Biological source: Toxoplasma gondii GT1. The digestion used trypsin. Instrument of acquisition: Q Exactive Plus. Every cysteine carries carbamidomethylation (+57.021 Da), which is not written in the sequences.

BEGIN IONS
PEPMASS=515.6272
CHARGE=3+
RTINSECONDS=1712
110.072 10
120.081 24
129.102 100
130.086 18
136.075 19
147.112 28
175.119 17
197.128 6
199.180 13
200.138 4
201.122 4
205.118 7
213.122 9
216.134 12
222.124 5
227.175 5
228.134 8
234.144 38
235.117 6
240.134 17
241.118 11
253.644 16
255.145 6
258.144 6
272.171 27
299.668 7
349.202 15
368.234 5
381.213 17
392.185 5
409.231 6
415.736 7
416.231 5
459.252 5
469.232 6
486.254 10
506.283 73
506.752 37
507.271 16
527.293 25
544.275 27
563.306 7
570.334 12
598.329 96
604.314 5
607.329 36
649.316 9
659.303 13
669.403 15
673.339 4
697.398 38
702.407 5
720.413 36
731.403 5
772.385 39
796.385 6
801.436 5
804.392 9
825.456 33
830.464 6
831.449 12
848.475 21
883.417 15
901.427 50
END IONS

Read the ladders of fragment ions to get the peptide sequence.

With a charge of 3+, the precursor at m/z 515.6272 amounts to 1543.860 Da as a neutral molecule.

y series from the C-terminal end, starting value H2O + H+ (19.018):
y1 175.119: +156.101 = R
y2 272.171: +97.052 = P
y3 409.231: +137.060 = H
y4 506.283: +97.052 = P
y5 607.329: +101.046 = T
y6 720.413: +113.084 = L/I
y7 848.475: +128.062 = Q
Remainder from the last y ion to MH+: 696.39 = residues not identified by this step

We read the b series from the N-terminus, starting from a proton (1.007):
b? 527.293: +526.286 = residues not identified by this step
b? 598.329: +71.036 = A
b? 697.398: +99.069 = V
b? 825.456: +128.058 = Q

These steps get as far as <gap 526.286>AVQLTPHPR, leaving the gaps open. Any L could be I.

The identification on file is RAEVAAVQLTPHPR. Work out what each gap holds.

- RAEVA: calculated 526.286, observed 526.286
Whole peptide: calculated 1543.858 Da, measured 1543.860.

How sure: 99%
Peak identities: 175.119: y1 +R, 272.171: y2 +P, 409.231: y3 +H, 205.118: y3++, 506.283: y4 +P, 253.644: y4++, 607.329: y5 +T, 720.413: y6 +L, 848.475: y7 +Q, 527.293: b5, 598.329: b6 +A, 299.668: b6++, 697.398: b7 +V, 349.202: b7++, 825.456: b8 +Q, 255.145: y2-NH3, 702.407: y6-H2O, 830.464: y7-H2O, 831.449: y7-NH3, 415.736: y7-H2O++, 570.334: a6, 669.403: a7, 200.138: internal VQ-CO, 228.134: internal VQ, 235.117: internal PH, 110.072: Imm-H